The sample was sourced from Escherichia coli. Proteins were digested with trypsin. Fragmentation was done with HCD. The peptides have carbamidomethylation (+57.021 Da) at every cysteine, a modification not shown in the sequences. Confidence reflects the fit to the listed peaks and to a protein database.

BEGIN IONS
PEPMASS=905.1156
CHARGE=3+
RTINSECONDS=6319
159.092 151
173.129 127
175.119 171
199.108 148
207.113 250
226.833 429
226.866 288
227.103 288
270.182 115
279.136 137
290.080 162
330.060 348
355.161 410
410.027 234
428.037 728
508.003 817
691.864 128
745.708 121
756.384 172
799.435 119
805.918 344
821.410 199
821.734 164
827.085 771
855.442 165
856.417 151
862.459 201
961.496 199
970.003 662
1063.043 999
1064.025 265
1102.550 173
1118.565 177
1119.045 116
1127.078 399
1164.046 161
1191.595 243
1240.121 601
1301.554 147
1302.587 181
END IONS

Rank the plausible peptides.
- AYPEQWQSIVEANNQRPPMWLR (near certain, 99%)

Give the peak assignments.
immonium W = 159.092; y1 = 175.119; int PE-CO = 199.108; a2 = 207.113; int PE = 227.103; int PEQ = 355.161; y11^2+ = 691.864; y12^2+ = 756.384; y6 = 799.435; y13^2+ = 805.918; y20^3+ = 827.085; y14^2+ = 862.459; y16-NH3^2+ = 961.496; y16^2+ = 970.003; y17^2+ = 1063.043; y18-NH3^2+ = 1118.565; y18^2+ = 1127.078; y19^2+ = 1191.595; y20^2+ = 1240.121